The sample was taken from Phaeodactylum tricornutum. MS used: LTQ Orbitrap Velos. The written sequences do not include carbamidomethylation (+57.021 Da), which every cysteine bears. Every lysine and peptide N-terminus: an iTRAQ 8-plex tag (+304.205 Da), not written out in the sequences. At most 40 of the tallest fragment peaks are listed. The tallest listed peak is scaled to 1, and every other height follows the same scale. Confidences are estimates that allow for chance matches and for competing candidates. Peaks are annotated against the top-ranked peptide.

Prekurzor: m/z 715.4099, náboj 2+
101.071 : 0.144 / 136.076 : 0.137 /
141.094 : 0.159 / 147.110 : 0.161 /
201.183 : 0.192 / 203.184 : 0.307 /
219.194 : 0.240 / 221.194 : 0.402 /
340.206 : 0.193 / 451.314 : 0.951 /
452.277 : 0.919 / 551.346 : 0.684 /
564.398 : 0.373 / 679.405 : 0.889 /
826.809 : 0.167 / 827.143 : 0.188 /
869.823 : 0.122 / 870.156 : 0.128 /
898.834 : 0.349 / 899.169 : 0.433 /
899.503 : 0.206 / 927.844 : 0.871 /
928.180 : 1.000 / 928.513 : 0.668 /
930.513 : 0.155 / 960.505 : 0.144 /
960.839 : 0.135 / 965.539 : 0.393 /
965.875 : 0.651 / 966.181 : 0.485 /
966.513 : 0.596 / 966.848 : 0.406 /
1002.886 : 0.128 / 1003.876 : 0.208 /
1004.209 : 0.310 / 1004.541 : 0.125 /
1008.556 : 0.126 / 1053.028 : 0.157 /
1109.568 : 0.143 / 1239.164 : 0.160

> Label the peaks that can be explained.
| m/z | ion |
|---|---|
| 451.31 | y1 |
| 564.40 | y2 |
| 679.41 | y3 |

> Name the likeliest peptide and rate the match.
* M(ox)ADLDLK - 0.99

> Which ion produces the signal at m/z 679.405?
m/z: 679.405 | Ion: y3 | Description: the last 3 residues (DLK), charge 1+

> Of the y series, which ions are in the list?
y1, y2 and y3.

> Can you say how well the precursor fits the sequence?
With a calculated m/z of 715.4127, the error comes to -3.9 ppm.